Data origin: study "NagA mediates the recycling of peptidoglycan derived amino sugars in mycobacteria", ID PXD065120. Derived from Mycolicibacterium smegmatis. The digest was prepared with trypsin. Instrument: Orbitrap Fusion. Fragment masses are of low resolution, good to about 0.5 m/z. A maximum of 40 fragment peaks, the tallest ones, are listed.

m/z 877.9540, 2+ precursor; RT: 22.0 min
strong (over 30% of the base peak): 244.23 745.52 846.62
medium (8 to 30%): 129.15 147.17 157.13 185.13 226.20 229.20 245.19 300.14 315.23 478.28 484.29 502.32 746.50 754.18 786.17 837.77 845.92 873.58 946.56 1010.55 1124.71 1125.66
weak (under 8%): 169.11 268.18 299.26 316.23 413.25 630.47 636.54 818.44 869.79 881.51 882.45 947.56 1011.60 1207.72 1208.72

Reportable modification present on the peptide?
Yes, list oxidation on M6.

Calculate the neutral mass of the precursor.
A neutral mass of 1753.893 Da follows from (m/z − 1.00728) × 2.

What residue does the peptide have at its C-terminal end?
Lysine, symbol K.

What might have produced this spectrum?
AINNAM[+15.9949]GGHKPAVYAPK [0.99]

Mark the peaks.
244.23 y2; 745.52 y7; 315.23 y3; 226.20 y2-H2O; 157.13 a2; 129.15 y1-H2O; 147.17 y1; 746.50 y7 M+1; 484.29 b5; 478.28 y4; 185.13 b2; 1010.55 b10 or y9; 1124.71 y11; 786.17 y15 2+; 873.58 y8; 882.45 b9; 630.47 y6-H2O; 299.26 b3; 413.25 b4; 636.54 y12 2+

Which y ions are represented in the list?
y1, y2, y3, y4, y7, y8, y11, y12 and y15.